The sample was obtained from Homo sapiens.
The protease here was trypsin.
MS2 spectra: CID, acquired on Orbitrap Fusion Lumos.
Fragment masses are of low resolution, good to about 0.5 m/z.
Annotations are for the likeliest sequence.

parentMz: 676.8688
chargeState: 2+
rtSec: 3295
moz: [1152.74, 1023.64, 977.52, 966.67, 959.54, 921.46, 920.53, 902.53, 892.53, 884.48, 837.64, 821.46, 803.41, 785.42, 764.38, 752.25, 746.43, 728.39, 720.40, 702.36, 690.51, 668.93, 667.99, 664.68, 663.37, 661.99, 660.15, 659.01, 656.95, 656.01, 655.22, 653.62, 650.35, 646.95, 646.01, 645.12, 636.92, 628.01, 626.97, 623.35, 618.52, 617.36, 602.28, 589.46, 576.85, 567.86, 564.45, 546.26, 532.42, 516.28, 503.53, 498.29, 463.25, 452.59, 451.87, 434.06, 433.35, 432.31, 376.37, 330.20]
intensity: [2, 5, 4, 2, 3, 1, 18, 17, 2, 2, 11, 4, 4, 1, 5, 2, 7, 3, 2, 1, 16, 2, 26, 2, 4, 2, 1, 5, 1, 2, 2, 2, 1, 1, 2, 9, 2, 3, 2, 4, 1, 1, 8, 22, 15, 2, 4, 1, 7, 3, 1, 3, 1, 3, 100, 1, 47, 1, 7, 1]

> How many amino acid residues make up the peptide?
A total of 11 residues.

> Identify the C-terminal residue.
K, lysine.

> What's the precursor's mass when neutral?
1351.723 Da, found by subtracting 1.00728 from the m/z and multiplying the difference by 2.

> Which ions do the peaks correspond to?
376.37 = y1, 433.35 = y2, 532.42 = y3, 589.46 = y4, 690.51 = y5, 837.64 = y6, 1023.64 = y8, 1152.74 = y9, 576.85 = y9²⁺, 516.28 = b5, 663.37 = b6, 764.38 = b7, 821.46 = b8, 920.53 = b9, 977.52 = b10, 498.29 = b5-H2O, 746.43 = b7-H2O, 803.41 = b8-H2O, 902.53 = b9-H2O, 959.54 = b10-H2O, 892.53 = a9, 667.99 = precursor-H2O²⁺, 921.46 = b9 isotope

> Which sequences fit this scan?
TVEGEFTGVGK(tmt) (near certain, 99%)